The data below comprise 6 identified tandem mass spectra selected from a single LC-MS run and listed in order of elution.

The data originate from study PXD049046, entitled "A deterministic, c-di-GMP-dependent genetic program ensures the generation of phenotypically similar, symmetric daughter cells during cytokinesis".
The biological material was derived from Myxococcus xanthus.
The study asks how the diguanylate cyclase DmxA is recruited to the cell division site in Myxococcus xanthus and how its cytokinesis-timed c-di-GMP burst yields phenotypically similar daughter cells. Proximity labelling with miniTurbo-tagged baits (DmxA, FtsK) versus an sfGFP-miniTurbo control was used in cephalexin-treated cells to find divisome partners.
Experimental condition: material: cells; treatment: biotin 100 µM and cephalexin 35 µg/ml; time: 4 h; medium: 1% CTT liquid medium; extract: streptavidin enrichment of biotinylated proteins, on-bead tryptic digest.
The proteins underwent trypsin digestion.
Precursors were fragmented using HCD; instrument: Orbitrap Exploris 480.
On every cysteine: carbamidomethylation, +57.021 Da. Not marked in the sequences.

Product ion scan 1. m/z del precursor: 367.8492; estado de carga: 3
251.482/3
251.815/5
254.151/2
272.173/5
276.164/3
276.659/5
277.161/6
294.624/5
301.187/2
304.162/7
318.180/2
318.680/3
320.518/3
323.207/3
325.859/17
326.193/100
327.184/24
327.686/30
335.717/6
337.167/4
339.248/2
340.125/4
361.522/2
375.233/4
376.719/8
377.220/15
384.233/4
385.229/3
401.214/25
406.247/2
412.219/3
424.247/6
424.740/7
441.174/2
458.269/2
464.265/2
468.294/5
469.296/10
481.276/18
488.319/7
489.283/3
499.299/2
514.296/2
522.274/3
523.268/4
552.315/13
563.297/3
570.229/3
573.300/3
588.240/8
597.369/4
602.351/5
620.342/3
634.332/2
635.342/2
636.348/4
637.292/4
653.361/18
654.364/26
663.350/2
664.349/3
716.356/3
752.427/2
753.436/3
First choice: FTHSDLPER
How sure: 90%
Other contenders: none in contention
Monoisotopic mass: 1100.5251 Da; Precursor mass error: +0.6 ppm; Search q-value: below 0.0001; Precursor neutral mass: 1100.526 Da; Order not shown by the fragments: F1-H3, S4-D5, E8-R9
Explained peaks:
251.482/3 [none]
251.815/5 [none]
254.151/2 [none]
272.173/5 [none]
276.164/3 [none]
276.659/5 [none]
277.161/6 [none]
294.624/5 [b5++]
301.187/2 [none]
304.162/7 [y2+]
318.180/2 [none]
318.680/3 [none]
320.518/3 [none]
323.207/3 [none]
325.859/17 [none]
326.193/100 [none]
327.184/24 [none]
327.686/30 [none]
335.717/6 [none]
337.167/4 [none]
339.248/2 [none]
340.125/4 [none]
361.522/2 [none]
375.233/4 [none]
376.719/8 [none]
377.220/15 [none]
384.233/4 [none]
385.229/3 [none]
401.214/25 [y3+]
406.247/2 [none]
412.219/3 [none]
424.247/6 [none]
424.740/7 [none]
441.174/2 [none]
458.269/2 [none]
464.265/2 [none]
468.294/5 [none]
469.296/10 [none]
481.276/18 [none]
488.319/7 [none]
489.283/3 [none]
499.299/2 [none]
514.296/2 [y4+]
522.274/3 [none]
523.268/4 [none]
552.315/13 [none]
563.297/3 [none]
570.229/3 [b5-H2O+]
573.300/3 [none]
588.240/8 [b5+]
597.369/4 [none]
602.351/5 [none]
620.342/3 [none]
634.332/2 [none]
635.342/2 [none]
636.348/4 [none]
637.292/4 [none]
653.361/18 [none]
654.364/26 [none]
663.350/2 [none]
664.349/3 [none]
716.356/3 [y6+]
752.427/2 [none]
753.436/3 [none]

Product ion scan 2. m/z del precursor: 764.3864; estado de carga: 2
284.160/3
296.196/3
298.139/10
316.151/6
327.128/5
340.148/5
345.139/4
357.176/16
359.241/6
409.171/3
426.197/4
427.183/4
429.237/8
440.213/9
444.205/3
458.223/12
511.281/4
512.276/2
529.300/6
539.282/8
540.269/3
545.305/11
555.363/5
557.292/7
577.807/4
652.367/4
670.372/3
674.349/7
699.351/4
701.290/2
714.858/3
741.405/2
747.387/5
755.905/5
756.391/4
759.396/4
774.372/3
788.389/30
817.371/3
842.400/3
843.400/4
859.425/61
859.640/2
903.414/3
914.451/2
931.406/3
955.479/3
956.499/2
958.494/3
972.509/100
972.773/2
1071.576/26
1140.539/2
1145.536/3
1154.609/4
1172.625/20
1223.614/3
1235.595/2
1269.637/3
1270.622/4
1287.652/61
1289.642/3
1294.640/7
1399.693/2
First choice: VPSVELEGAEAGVDR
How sure: 90%
Other contenders: none in contention
Monoisotopic mass: 1526.7577 Da; Precursor mass error: +0.4 ppm; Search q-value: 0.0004; Species: Myxococcus xanthus; Precursor neutral mass: 1526.758 Da; Order not shown by the fragments: P2-S3, G8-R15
Explained peaks:
284.160/3 [b3+]
296.196/3 [none]
298.139/10 [none]
316.151/6 [none]
327.128/5 [none]
340.148/5 [none]
345.139/4 [none]
357.176/16 [none]
359.241/6 [none]
409.171/3 [none]
426.197/4 [none]
427.183/4 [none]
429.237/8 [none]
440.213/9 [none]
444.205/3 [none]
458.223/12 [none]
511.281/4 [none]
512.276/2 [b5+]
529.300/6 [none]
539.282/8 [none]
540.269/3 [none]
545.305/11 [none]
555.363/5 [none]
557.292/7 [none]
577.807/4 [none]
652.367/4 [none]
670.372/3 [none]
674.349/7 [none]
699.351/4 [y7-H2O+]
701.290/2 [none]
714.858/3 [y14++]
741.405/2 [none]
747.387/5 [none]
755.905/5 [none]
756.391/4 [none]
759.396/4 [none]
774.372/3 [y8+]
788.389/30 [none]
817.371/3 [none]
842.400/3 [none]
843.400/4 [none]
859.425/61 [none]
859.640/2 [none]
903.414/3 [y9+]
914.451/2 [none]
931.406/3 [none]
955.479/3 [none]
956.499/2 [none]
958.494/3 [none]
972.509/100 [none]
972.773/2 [none]
1071.576/26 [none]
1140.539/2 [none]
1145.536/3 [y11+]
1154.609/4 [none]
1172.625/20 [none]
1223.614/3 [none]
1235.595/2 [none]
1269.637/3 [none]
1270.622/4 [none]
1287.652/61 [none]
1289.642/3 [none]
1294.640/7 [none]
1399.693/2 [none]

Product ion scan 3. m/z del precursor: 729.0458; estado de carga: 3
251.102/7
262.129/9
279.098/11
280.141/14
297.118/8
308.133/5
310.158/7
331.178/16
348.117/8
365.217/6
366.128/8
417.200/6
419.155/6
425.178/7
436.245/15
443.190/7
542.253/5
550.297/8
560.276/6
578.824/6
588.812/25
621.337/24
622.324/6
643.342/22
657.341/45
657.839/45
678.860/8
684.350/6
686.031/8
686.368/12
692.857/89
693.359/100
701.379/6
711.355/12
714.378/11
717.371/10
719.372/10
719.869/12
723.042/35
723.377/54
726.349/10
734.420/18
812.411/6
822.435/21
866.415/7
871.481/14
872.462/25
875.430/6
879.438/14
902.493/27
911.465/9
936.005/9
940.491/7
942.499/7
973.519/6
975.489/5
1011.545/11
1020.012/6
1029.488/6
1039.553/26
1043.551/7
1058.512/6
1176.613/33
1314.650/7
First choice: EGQQVTKEELTAHLAGQFAK
How sure: 99%
Other contenders: none in contention
Monoisotopic mass: 2184.1175 Da; Precursor mass error: -0.9 ppm; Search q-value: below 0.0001; Species: Myxococcus xanthus; Precursor neutral mass: 2184.116 Da; Order not shown by the fragments: G2-Q3, T6-E8, G16-Q17, F18-A19
Explained peaks:
251.102/7 [none]
262.129/9 [none]
279.098/11 [none]
280.141/14 [none]
297.118/8 [b3-H2O+]
308.133/5 [none]
310.158/7 [none]
331.178/16 [none]
348.117/8 [none]
365.217/6 [y3+]
366.128/8 [none]
417.200/6 [none]
419.155/6 [none]
425.178/7 [b4-H2O+]
436.245/15 [y8++]
443.190/7 [b4+]
542.253/5 [b5+]
550.297/8 [y5+]
560.276/6 [none]
578.824/6 [y11++]
588.812/25 [none]
621.337/24 [y6+]
622.324/6 [b11++]
643.342/22 [y12++]
657.341/45 [none]
657.839/45 [b12++]
678.860/8 [none]
684.350/6 [none]
686.031/8 [y19+++]
686.368/12 [y19+++ isotope]
692.857/89 [none]
693.359/100 [none]
701.379/6 [none]
711.355/12 [none]
714.378/11 [none]
717.371/10 [none]
719.372/10 [none]
719.869/12 [none]
723.042/35 [precursor-H2O+++]
723.377/54 [precursor-NH3+++]
726.349/10 [b13++]
734.420/18 [y7+]
812.411/6 [none]
822.435/21 [y15++]
866.415/7 [none]
871.481/14 [y8+]
872.462/25 [none]
875.430/6 [none]
879.438/14 [none]
902.493/27 [none]
911.465/9 [none]
936.005/9 [y17++]
940.491/7 [none]
942.499/7 [y9+]
973.519/6 [none]
975.489/5 [b18-H2O++]
1011.545/11 [none]
1020.012/6 [b19++]
1029.488/6 [b9+]
1039.553/26 [none]
1043.551/7 [y10+]
1058.512/6 [none]
1176.613/33 [none]
1314.650/7 [b12+]

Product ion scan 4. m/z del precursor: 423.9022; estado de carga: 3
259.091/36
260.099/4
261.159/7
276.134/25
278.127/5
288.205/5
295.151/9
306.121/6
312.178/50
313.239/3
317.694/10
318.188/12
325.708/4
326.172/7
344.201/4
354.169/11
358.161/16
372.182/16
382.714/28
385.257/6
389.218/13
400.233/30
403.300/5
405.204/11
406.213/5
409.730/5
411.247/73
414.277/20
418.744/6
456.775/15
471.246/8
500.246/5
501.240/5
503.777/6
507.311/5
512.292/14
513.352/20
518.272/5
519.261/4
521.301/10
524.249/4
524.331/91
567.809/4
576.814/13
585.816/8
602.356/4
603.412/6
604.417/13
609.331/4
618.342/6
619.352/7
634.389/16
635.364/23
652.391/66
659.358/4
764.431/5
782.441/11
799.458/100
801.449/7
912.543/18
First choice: VEEIFQLVHR
How sure: 99%
Other contenders: none in contention
Monoisotopic mass: 1268.6877 Da; Precursor mass error: -2.3 ppm; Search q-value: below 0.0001; Species: Myxococcus xanthus; Precursor neutral mass: 1268.685 Da; Order not shown by the fragments: H9-R10
Explained peaks:
259.091/36 [int. EE]
260.099/4 [none]
261.159/7 [int. IF]
276.134/25 [int. FQ]
278.127/5 [none]
288.205/5 [none]
295.151/9 [y2-NH3+]
306.121/6 [none]
312.178/50 [y2+]
313.239/3 [none]
317.694/10 [none]
318.188/12 [y5-NH3++]
325.708/4 [none]
326.172/7 [none]
344.201/4 [none]
354.169/11 [none]
358.161/16 [b3+]
372.182/16 [none]
382.714/28 [none]
385.257/6 [none]
389.218/13 [int. IFQ]
400.233/30 [y6++]
403.300/5 [none]
405.204/11 [none]
406.213/5 [none]
409.730/5 [none]
411.247/73 [y3+]
414.277/20 [none]
418.744/6 [none]
456.775/15 [y7++]
471.246/8 [b4+]
500.246/5 [none]
501.240/5 [none]
503.777/6 [none]
507.311/5 [none]
512.292/14 [y8-H2O++]
513.352/20 [none]
518.272/5 [none]
519.261/4 [none]
521.301/10 [y8++]
524.249/4 [none]
524.331/91 [y4+]
567.809/4 [none]
576.814/13 [y9-H2O++]
585.816/8 [y9++]
602.356/4 [none]
603.412/6 [none]
604.417/13 [none]
609.331/4 [none]
618.342/6 [none]
619.352/7 [none]
634.389/16 [none]
635.364/23 [y5-NH3+]
652.391/66 [y5+]
659.358/4 [none]
764.431/5 [none]
782.441/11 [none]
799.458/100 [y6+]
801.449/7 [none]
912.543/18 [y7+]

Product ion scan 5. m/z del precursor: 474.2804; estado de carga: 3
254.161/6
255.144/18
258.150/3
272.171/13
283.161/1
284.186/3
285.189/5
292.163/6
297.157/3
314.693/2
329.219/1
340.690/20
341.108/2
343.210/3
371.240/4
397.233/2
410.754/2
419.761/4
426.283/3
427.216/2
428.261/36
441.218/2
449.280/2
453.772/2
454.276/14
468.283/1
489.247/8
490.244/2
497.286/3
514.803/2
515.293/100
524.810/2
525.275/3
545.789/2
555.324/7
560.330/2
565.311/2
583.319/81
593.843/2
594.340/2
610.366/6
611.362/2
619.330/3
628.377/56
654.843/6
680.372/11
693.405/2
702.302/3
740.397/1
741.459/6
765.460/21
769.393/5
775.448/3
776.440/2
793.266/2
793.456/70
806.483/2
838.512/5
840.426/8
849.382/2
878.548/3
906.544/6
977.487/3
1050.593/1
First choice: RPSLEPLLSGVPR
How sure: 99%
Other contenders: none in contention
Monoisotopic mass: 1419.8198 Da; Precursor mass error: -0.3 ppm; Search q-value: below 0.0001; Species: Myxococcus xanthus; Precursor neutral mass: 1419.819 Da; Order not shown by the fragments: R1-P2, S3-L4, P12-R13
Explained peaks:
254.161/6 [b2+]
255.144/18 [y2-NH3+]
258.150/3 [y5++]
272.171/13 [y2+]
283.161/1 [b5-H2O++]
284.186/3 [none]
285.189/5 [none]
292.163/6 [b5++]
297.157/3 [none]
314.693/2 [y6++]
329.219/1 [none]
340.690/20 [b6++]
341.108/2 [none]
343.210/3 [none]
371.240/4 [y3+]
397.233/2 [b7++]
410.754/2 [y8-H2O++]
419.761/4 [y8++]
426.283/3 [a4+]
427.216/2 [int. PSLE]
428.261/36 [y4+]
441.218/2 [none]
449.280/2 [none]
453.772/2 [b8++]
454.276/14 [b4+]
468.283/1 [int. PLLSG]
489.247/8 [none]
490.244/2 [none]
497.286/3 [b9++]
514.803/2 [none]
515.293/100 [y5+]
524.810/2 [none]
525.275/3 [none]
545.789/2 [none]
555.324/7 [a5+]
560.330/2 [none]
565.311/2 [b5-H2O+]
583.319/81 [b5+]
593.843/2 [none]
594.340/2 [none]
610.366/6 [y6-H2O+]
611.362/2 [none]
619.330/3 [none]
628.377/56 [y6+]
654.843/6 [none]
680.372/11 [b6+]
693.405/2 [none]
702.302/3 [none]
740.397/1 [none]
741.459/6 [y7+]
765.460/21 [a7+]
769.393/5 [none]
775.448/3 [b7-H2O+]
776.440/2 [none]
793.266/2 [none]
793.456/70 [b7+]
806.483/2 [none]
838.512/5 [y8+]
840.426/8 [none]
849.382/2 [none]
878.548/3 [a8+]
906.544/6 [b8+]
977.487/3 [none]
1050.593/1 [b10+]
Likely also present: LQGDGLAFIHAGGTLHER [z=4] - y3+ 441.218, y7+ 769.393, y8+ 840.426, y9+ 977.487

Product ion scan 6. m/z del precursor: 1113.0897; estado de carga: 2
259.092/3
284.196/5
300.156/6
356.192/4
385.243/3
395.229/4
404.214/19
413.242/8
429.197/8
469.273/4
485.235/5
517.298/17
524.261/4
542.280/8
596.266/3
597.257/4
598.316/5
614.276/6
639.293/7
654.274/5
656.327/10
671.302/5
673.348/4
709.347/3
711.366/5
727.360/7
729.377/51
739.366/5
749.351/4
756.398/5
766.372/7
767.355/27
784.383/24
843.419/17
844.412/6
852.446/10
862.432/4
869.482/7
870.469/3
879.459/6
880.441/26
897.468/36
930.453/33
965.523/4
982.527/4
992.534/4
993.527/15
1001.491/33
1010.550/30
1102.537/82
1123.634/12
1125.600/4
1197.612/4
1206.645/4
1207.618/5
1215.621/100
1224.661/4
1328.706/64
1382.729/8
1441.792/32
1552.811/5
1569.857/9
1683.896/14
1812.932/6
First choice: IGLEENQLIITASNPDLGEAK
How sure: 99%
Other contenders: none in contention
Monoisotopic mass: 2224.1587 Da; Precursor mass error: +2.8 ppm; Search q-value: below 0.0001; Precursor neutral mass: 2224.165 Da; Order not shown by the fragments: I1-L3, P15-D16, G18-K21
Explained peaks:
259.092/3 [int. EE]
284.196/5 [b3+]
300.156/6 [int. GLE]
356.192/4 [int. NQL]
385.243/3 [a4+]
395.229/4 [b4-H2O+]
404.214/19 [y4+]
413.242/8 [b4+]
429.197/8 [int. GLEE]
469.273/4 [int. NQLI]
485.235/5 [int. ENQL]
517.298/17 [y5+]
524.261/4 [none]
542.280/8 [b5+]
596.266/3 [none]
597.257/4 [none]
598.316/5 [none]
614.276/6 [none]
639.293/7 [b6-NH3+]
654.274/5 [none]
656.327/10 [b6+]
671.302/5 [none]
673.348/4 [none]
709.347/3 [none]
711.366/5 [y7-H2O+]
727.360/7 [none]
729.377/51 [y7+]
739.366/5 [none]
749.351/4 [none]
756.398/5 [none]
766.372/7 [b7-H2O+]
767.355/27 [b7-NH3+]
784.383/24 [b7+]
843.419/17 [y8+]
844.412/6 [none]
852.446/10 [none]
862.432/4 [none]
869.482/7 [none]
870.469/3 [none]
879.459/6 [b8-H2O+]
880.441/26 [b8-NH3+]
897.468/36 [b8+]
930.453/33 [y9+]
965.523/4 [none]
982.527/4 [none]
992.534/4 [b9-H2O+]
993.527/15 [b9-NH3+]
1001.491/33 [y10+]
1010.550/30 [b9+]
1102.537/82 [y11+]
1123.634/12 [b10+]
1125.600/4 [none]
1197.612/4 [y12-H2O+]
1206.645/4 [none]
1207.618/5 [none]
1215.621/100 [y12+]
1224.661/4 [none]
1328.706/64 [y13+]
1382.729/8 [none]
1441.792/32 [y14+]
1552.811/5 [y15-NH3+]
1569.857/9 [y15+]
1683.896/14 [y16+]
1812.932/6 [y17+]